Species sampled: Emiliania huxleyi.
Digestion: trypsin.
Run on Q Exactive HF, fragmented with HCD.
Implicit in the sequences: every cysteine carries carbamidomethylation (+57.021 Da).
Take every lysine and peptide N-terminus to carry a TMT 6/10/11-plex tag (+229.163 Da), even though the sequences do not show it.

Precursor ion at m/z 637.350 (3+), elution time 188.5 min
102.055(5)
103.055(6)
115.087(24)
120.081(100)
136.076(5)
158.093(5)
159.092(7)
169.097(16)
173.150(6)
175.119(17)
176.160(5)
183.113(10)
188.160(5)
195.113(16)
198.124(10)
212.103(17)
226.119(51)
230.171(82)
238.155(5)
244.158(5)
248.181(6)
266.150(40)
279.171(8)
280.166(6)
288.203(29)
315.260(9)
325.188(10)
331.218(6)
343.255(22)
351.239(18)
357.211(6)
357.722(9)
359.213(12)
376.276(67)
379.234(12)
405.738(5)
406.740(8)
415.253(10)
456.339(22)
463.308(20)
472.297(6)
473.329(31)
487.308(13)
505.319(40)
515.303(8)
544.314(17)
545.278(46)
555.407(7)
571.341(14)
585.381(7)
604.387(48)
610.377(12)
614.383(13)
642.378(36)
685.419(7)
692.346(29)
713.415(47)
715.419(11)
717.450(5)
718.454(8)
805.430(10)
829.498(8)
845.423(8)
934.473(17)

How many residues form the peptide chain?
12 residues in total.

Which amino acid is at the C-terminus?
Lysine, symbol K.

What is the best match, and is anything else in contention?
EADFIEFPQVEK
Confidence: confident, 99%

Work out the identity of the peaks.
[(376.276, "y1"), (505.319, "y2"), (604.387, "y3"), (829.498, "y5"), (415.253, "y5++"), (359.213, "b1"), (545.278, "b3"), (692.346, "b4"), (805.430, "b5"), (934.473, "b6"), (487.308, "y2-H2O"), (244.158, "y2-H2O++"), (715.419, "y4-NH3"), (357.722, "y4-H2O++"), (406.740, "y5-NH3++"), (331.218, "a1"), (325.188, "int. PQV"), (102.055, "immonium E"), (120.081, "immonium F"), (230.171, "cleaved tag")]